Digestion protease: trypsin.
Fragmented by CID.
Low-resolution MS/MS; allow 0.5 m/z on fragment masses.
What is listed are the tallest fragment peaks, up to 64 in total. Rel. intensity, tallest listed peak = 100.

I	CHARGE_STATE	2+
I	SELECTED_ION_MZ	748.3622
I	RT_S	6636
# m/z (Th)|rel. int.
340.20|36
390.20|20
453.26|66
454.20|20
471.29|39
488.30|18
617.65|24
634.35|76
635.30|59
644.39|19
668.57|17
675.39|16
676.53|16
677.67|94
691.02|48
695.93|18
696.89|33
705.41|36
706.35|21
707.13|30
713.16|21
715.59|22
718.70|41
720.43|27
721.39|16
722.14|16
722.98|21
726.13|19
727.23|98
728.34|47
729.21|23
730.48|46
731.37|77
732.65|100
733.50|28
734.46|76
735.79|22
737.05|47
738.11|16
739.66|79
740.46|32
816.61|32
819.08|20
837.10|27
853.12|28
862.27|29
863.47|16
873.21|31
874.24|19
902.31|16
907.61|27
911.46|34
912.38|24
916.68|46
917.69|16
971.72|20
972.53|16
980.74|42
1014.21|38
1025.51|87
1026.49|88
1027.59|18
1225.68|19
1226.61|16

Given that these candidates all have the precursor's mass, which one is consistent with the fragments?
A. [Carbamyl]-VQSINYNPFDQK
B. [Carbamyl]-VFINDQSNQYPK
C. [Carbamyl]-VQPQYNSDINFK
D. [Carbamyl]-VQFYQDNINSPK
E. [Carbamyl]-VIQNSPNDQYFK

The peptide is [Carbamyl]-VQSINYNPFDQK (A).

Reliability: highly likely
Annotated peaks:
y3 +DQK	390.20
y5 +PF	634.35
y7 +YN	911.46
y8 +N	1025.51
y10 +SI	1225.68
y11^2 +Q	677.67
b4	471.29
b7 +NYN	862.27
b3-18	340.20
b4-18	453.26
prec-18^2	739.66
b7 13C	863.47
y7 13C	912.38
y10 13C	1226.61